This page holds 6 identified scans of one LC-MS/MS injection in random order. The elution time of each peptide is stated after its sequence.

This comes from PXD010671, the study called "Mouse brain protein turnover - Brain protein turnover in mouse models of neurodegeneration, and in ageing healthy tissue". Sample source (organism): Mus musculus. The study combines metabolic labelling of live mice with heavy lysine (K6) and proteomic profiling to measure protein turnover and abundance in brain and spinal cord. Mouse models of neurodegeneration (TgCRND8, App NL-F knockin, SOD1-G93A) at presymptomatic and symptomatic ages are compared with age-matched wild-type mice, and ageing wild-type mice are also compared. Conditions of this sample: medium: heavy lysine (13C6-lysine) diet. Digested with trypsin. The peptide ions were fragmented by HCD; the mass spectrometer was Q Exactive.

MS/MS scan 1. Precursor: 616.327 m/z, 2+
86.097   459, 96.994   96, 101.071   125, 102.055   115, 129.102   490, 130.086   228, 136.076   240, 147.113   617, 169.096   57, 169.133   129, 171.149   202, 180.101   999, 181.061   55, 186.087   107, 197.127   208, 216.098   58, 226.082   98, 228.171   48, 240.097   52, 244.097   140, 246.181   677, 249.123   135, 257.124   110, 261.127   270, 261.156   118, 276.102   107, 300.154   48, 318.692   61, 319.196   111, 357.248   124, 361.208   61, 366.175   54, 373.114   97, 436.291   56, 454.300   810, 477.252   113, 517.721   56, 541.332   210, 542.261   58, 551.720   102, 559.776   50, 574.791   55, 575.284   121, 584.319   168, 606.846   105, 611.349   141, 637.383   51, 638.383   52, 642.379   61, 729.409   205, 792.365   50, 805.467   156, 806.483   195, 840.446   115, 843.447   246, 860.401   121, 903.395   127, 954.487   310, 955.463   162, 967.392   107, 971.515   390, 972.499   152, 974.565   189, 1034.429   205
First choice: LM[+15.9949]QNSTSPPLK
Certainty: 90%
Next best: none
Annotated peaks: y1 = 147.11, y3 = 357.25, y4 = 454.30, y5 = 541.33, y6 = 642.38, y7 = 729.41, y8 = 843.45, y9 = 971.52, y10^2 = 559.78, b2 = 261.13, y1-H2O = 129.10, y1-NH3 = 130.09, y4-H2O = 436.29, y9-NH3 = 954.49, y9-H2O^2 = 477.25, b2-CH4SO = 197.13, prec-CH4SO^2 = 584.32, immonium L/I = 86.10, immonium Q = 101.07
Retention time: 32.1 min

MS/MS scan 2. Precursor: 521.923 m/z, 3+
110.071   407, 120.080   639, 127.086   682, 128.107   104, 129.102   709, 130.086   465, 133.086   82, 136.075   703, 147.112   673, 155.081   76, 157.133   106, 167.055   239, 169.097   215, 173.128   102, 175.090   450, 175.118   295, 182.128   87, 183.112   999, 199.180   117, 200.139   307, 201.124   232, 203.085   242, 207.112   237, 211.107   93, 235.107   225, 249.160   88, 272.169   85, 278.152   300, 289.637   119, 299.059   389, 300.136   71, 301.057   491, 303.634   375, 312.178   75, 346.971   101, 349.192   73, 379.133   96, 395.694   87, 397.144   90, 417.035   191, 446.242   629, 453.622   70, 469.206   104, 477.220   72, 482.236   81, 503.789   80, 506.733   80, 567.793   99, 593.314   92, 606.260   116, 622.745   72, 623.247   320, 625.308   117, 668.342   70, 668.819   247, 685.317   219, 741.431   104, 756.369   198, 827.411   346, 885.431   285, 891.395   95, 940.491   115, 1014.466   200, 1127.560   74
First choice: AMAYLESINC[+57.0215]VHR
Certainty: 90%
Next best: none
Annotated peaks: y1 = 175.12, y2 = 312.18, y5 = 685.32, y7 = 885.43, y8 = 1014.47, y9 = 1127.56, b2 = 203.09, a2 = 175.09, immonium H = 110.07, immonium Y = 136.08
Retention time: 48.2 min

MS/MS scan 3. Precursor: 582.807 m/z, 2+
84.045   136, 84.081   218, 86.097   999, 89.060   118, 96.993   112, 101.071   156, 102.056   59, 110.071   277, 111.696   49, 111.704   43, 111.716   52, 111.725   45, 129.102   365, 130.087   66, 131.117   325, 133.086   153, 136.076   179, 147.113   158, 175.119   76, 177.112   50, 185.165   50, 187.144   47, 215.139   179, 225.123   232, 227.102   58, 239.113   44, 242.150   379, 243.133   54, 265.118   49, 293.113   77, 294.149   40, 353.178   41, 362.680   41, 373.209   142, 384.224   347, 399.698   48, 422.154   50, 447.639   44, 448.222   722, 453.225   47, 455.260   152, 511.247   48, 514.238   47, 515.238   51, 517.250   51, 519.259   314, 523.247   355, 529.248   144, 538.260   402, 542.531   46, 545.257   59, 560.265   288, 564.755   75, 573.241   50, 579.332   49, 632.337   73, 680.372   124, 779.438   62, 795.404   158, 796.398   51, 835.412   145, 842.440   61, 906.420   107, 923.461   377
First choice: LQQYIAPGM[+15.9949]K
Certainty: 99%
Next best: none
Annotated peaks: y1 = 147.11, y2 = 294.15, y4 = 448.22, y5 = 519.26, y6 = 632.34, y7 = 795.40, y8 = 923.46, b2 = 242.15, y1-H2O = 129.10, y1-NH3 = 130.09, y4-CH4SO = 384.22, y5-CH4SO = 455.26, b2-NH3 = 225.12, b3-NH3 = 353.18, immonium Q-NH3 = 84.05, immonium K-NH3 = 84.08, immonium L/I = 86.10, immonium Q = 101.07, immonium Y = 136.08
Retention time: 34.5 min

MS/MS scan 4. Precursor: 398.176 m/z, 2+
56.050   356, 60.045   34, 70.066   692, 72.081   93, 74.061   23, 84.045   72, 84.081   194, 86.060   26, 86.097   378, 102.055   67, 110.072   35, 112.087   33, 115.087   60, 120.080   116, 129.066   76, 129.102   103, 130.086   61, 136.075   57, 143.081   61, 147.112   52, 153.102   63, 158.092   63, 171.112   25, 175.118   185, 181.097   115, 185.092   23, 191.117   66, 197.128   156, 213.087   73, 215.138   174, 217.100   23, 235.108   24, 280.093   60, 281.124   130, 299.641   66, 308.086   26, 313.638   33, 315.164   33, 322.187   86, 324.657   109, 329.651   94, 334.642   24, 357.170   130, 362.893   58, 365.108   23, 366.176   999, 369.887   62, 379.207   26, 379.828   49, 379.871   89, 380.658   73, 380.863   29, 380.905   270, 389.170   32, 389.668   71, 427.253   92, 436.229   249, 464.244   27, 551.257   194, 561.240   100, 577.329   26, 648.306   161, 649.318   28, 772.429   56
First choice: M[+15.9949]PDGGFR
Certainty: 99%
Next best: none
Annotated peaks: y1 = 175.12, y2 = 322.19, y3 = 379.21, y4 = 436.23, y5 = 551.26, y6 = 648.31, y6^2 = 324.66, y1-NH3 = 158.09, b2-CH4SO = 181.10, a2 = 217.10, prec-CH4SO^2 = 366.18, prec-H2O^2 = 389.17, immonium P = 70.07, immonium R-NH3 = 112.09, immonium F = 120.08
Retention time: 33.2 min

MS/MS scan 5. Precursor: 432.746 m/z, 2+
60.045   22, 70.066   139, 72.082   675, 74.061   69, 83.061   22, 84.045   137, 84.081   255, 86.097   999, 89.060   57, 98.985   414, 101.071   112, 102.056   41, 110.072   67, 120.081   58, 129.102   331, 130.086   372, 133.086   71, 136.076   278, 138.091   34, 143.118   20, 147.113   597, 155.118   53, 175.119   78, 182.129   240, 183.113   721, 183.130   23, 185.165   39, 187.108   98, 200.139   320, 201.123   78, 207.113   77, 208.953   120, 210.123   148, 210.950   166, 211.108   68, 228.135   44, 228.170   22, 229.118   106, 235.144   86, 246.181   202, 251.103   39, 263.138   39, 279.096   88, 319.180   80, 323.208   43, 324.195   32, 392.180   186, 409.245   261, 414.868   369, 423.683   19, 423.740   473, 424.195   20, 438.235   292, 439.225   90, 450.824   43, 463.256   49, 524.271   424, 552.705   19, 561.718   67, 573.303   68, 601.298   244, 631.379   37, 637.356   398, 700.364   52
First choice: QVLDYVK
Certainty: 99%
Next best: none
Annotated peaks: y1 = 147.11, y2 = 246.18, y3 = 409.25, y4 = 524.27, y5 = 637.36, y5^2 = 319.18, b2 = 228.14, y1-H2O = 129.10, y1-NH3 = 130.09, y2-H2O = 228.17, b2-H2O = 210.12, b2-NH3 = 211.11, b3-H2O = 323.21, b3-NH3 = 324.20, b4-H2O = 438.24, b5-H2O = 601.30, b6-H2O = 700.36, a1 = 101.07, a2 = 200.14, prec-H2O^2 = 423.74, internal LD-CO = 201.12, internal LD = 229.12, internal YV-CO = 235.14, internal DY-CO = 251.10, internal YV = 263.14, internal DY = 279.10, internal LDY = 392.18, immonium V = 72.08, immonium Q-NH3 = 84.05, immonium K-NH3 = 84.08, immonium L/I = 86.10, immonium Y = 136.08
Retention time: 37.4 min

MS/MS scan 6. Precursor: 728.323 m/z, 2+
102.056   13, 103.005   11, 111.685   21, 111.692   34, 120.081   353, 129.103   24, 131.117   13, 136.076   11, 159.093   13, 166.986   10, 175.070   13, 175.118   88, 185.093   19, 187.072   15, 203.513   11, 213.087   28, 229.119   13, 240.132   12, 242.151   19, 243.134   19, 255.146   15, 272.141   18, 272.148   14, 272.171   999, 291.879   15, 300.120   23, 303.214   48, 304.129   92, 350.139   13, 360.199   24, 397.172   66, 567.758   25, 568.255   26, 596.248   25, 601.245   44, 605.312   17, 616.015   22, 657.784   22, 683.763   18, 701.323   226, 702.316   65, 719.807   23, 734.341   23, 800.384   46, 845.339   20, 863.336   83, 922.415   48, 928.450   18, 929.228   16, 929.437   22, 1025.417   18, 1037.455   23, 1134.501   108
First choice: SSFPDSTEAFDPR
Certainty: 99%
Next best: none
Annotated peaks: y1 = 175.12, y2 = 272.17, y5 = 605.31, y6 = 734.34, y8 = 922.42, y9 = 1037.46, y10 = 1134.50, y10^2 = 567.76, b2 = 175.07, y2-NH3 = 255.15, b3-H2O = 304.13, prec-NH3^2 = 719.81, internal PD-CO = 185.09, internal PD = 213.09, internal PDS = 300.12, internal PDSTEA = 601.25, immonium E = 102.06, immonium F = 120.08, y10^2 13C = 568.26
Probably mixed in: EGLDLQVPEDANR (2+, m/z 728.36): b2 = 187.07, y3 = 360.20, y6 = 701.32, y7 = 800.38, y8 = 928.45
Retention time: 41.0 min